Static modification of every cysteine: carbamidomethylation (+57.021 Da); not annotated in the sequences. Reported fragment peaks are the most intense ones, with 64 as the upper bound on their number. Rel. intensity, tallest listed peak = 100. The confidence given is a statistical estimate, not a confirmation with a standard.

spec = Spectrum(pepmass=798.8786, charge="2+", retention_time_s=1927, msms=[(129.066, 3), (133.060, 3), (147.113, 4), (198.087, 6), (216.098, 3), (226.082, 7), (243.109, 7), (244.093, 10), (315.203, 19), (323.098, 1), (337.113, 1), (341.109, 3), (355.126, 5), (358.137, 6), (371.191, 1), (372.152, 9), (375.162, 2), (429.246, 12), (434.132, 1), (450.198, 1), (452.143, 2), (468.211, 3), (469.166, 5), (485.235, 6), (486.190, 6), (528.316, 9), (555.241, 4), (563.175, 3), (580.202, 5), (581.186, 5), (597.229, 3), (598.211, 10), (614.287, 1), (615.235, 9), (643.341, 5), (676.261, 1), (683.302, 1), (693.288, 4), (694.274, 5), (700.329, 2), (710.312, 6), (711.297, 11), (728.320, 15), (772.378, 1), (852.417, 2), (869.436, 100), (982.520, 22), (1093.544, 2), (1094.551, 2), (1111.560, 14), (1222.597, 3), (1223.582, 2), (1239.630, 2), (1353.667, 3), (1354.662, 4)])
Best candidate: NQN[Deamidated]QELPEDVNPAK
Reliability: 0.50
Also possible: NQ[Deamidated]NQELPEDVNPAK [0.25]; N[Deamidated]QNQELPEDVNPAK [0.25]
Protein's organism: Homo sapiens
Interpreted peaks (first sequence): 147.113 y1+ | 216.098 internal QN[Deamidated]-CO | 226.082 b2-NH3+ | 243.109 b2+ | 244.093 internal QN[Deamidated] | 315.203 y3+ | 341.109 b3-NH3+ | 358.137 b3+ | 371.191 internal QEL | 372.152 internal QN[Deamidated]Q | 429.246 y4+ | 469.166 b4-NH3+ | 486.190 b4+ | 528.316 y5+ | 555.241 internal PEDVN | 597.229 b5-H2O+ | 598.211 b5-NH3+ | 615.235 b5+ | 643.341 y6+ | 700.329 a6+ | 710.312 b6-H2O+ | 711.297 b6-NH3+ | 728.320 b6+ | 772.378 y7+ | 852.417 y8-NH3+ | 869.436 y8+ | 982.520 y9+ | 1093.544 y10-H2O+ | 1094.551 y10-NH3+ | 1111.560 y10+ | 1222.597 y11-NH3+ | 1239.630 y11+ | 1354.662 y12+

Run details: Species sampled: Homo sapiens. Protein cleavage by trypsin. Precursor fragmentation: HCD.